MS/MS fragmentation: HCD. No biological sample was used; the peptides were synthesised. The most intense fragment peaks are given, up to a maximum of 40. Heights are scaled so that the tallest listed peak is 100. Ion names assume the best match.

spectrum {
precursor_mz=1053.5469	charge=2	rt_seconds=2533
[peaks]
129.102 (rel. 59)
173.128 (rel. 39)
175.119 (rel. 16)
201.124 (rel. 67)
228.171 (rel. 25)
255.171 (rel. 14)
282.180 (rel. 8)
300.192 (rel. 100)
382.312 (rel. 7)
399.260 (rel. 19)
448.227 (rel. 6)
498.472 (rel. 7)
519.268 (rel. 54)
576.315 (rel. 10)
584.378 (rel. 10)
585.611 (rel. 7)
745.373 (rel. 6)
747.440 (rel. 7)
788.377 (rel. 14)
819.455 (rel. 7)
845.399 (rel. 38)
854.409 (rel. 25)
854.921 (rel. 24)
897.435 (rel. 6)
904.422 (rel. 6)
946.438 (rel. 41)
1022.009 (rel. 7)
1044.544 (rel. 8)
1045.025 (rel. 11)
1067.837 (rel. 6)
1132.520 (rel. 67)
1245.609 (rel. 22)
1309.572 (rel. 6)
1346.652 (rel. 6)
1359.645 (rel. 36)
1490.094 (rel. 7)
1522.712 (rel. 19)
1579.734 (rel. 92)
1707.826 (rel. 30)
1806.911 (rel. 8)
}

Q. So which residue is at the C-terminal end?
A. It is arginine (R).

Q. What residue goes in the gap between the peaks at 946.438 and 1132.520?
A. The two peaks differ by 186.082; this matches tryptophan (W), residue mass 186.079.

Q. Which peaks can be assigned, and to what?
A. {"y1": 175.119, "y4": 519.268, "y7": 788.377, "y8": 845.399, "y9": 946.438, "y10": 1132.520, "y11": 1245.609, "y12": 1359.645, "y13": 1522.712, "y14": 1579.734, "y15": 1707.826, "y15 2+": 854.409, "y16": 1806.911, "b2": 201.124, "b3": 300.192, "b4": 399.260, "b6": 584.378, "b7": 747.440, "b3-H2O": 282.180, "a2": 173.128, "prec-H2O 2+": 1044.544, "prec-NH3 2+": 1045.025, "VK internal": 228.171}

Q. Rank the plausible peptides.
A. SIVVKGYNIWTGGPDAC[Carbamidomethyl]LR
Probability correct: 0.99

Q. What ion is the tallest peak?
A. The ion b3 accounts for m/z 300.192: the first 3 residues (SIV), charge 1+.

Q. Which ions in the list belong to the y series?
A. y1, y4, y7, y8, y9, y10, y11, y12, y13, y14, y15 and y16.